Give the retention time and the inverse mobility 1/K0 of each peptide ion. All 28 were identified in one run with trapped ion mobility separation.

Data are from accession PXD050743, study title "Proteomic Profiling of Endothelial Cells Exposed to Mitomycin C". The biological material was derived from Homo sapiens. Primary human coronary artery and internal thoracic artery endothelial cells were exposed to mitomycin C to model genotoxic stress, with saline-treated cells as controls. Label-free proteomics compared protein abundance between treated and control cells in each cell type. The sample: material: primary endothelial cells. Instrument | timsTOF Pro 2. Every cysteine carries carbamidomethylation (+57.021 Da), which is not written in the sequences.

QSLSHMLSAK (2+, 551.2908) RT 16.4 min; 1/K0 = 0.896
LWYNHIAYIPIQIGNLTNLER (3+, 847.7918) RT 60.3 min; 1/K0 = 0.974
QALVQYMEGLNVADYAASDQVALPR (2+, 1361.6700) RT 57.4 min; 1/K0 = 1.382
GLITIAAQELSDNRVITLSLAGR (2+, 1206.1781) RT 59.8 min; 1/K0 = 1.410
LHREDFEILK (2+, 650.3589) RT 22.4 min; 1/K0 = 0.980
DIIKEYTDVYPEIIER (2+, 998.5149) RT 48.5 min; 1/K0 = 1.184
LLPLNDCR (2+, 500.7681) RT 21.5 min; 1/K0 = 0.844
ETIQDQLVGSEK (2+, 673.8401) RT 21.0 min; 1/K0 = 0.968
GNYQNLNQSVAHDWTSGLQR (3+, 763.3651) RT 32.1 min; 1/K0 = 0.924
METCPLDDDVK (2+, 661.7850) RT 18.5 min; 1/K0 = 0.973
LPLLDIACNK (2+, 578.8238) RT 42.0 min; 1/K0 = 0.913
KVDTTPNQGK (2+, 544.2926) RT 5.4 min; 1/K0 = 0.859
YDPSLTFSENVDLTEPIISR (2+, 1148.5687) RT 53.8 min; 1/K0 = 1.261
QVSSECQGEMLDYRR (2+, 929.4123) RT 16.0 min; 1/K0 = 1.119
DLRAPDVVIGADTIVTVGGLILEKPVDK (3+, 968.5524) RT 61.6 min; 1/K0 = 1.212
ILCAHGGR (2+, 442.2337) RT 6.6 min; 1/K0 = 0.824
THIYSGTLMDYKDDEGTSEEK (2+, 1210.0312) RT 21.3 min; 1/K0 = 1.251
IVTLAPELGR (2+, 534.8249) RT 33.6 min; 1/K0 = 0.867
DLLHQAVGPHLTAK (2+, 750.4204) RT 27.4 min; 1/K0 = 1.063
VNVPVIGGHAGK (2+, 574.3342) RT 20.3 min; 1/K0 = 0.957
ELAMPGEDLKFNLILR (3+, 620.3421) RT 55.9 min; 1/K0 = 0.873
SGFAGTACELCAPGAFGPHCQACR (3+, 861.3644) RT 32.8 min; 1/K0 = 0.974
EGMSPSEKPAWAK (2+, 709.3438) RT 15.6 min; 1/K0 = 1.004
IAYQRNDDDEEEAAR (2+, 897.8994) RT 8.6 min; 1/K0 = 1.122
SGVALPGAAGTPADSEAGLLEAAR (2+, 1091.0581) RT 44.8 min; 1/K0 = 1.230
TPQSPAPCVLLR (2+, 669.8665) RT 30.6 min; 1/K0 = 0.987
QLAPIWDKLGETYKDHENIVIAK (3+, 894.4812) RT 45.8 min; 1/K0 = 1.102
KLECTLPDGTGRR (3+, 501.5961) RT 11.3 min; 1/K0 = 0.793